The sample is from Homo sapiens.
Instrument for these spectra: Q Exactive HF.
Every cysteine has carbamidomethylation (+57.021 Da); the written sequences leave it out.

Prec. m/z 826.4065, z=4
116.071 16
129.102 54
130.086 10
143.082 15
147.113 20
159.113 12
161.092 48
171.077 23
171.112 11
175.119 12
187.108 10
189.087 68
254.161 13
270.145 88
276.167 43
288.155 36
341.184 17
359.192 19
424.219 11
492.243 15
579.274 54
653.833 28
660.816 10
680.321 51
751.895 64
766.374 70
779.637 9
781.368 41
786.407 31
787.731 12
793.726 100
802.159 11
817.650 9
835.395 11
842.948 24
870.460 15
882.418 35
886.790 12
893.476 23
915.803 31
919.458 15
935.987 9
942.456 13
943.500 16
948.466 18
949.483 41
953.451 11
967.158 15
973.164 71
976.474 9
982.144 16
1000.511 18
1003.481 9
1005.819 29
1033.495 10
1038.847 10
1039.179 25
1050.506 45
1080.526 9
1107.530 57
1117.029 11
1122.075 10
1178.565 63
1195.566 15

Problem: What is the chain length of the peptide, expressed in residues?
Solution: It contains 32 residues.

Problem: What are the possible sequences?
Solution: TSVATSTEGKDKDVTLS(+79.97)PVKAGPATTTSSETR [almost certain]

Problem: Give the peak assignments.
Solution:
* 175.119 = y1
* 276.167 = y2
* 492.243 = y4
* 579.274 = y5
* 680.321 = y6
* 781.368 = y7
* 882.418 = y8
* 953.451 = y9
* 1050.506 = y10
* 1107.530 = y11
* 1178.565 = y12
* 653.833 = y13^2
* 751.895 = y15^2
* 835.395 = y16^2
* 942.456 = y18^2
* 919.458 = y26^3
* 948.466 = y27^3
* 982.144 = y28^3
* 1005.819 = y29^3
* 1038.847 = y30^3
* 189.087 = b2
* 288.155 = b3
* 359.192 = b4
* 660.816 = b13^2
* 786.407 = y16-H3PO4^2
* 842.948 = y17-H3PO4^2
* 893.476 = y18-H3PO4^2
* 1000.511 = y20-H3PO4^2
* 1122.075 = y22-H3PO4^2
* 171.077 = b2-H2O
* 270.145 = b3-H2O
* 341.184 = b4-H2O
* 161.092 = a2
* 159.113 = internal SV-CO
* 171.112 = internal VA
* 187.108 = internal SV
* 1039.179 = y30^3 isotope

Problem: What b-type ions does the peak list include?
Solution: b2, b3, b4 and b13.

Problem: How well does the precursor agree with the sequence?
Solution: The m/z should be 826.4054 in theory, so the error is +1.3 ppm.

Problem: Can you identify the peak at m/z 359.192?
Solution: Peak m/z 359.192 -> b4: the first 4 residues (TSVA), charge 1+.

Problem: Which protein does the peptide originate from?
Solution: Biorientation of chromosomes in cell division protein 1-like 1 (BOD1L1, Q8NFC6), residues 1515 to 1546.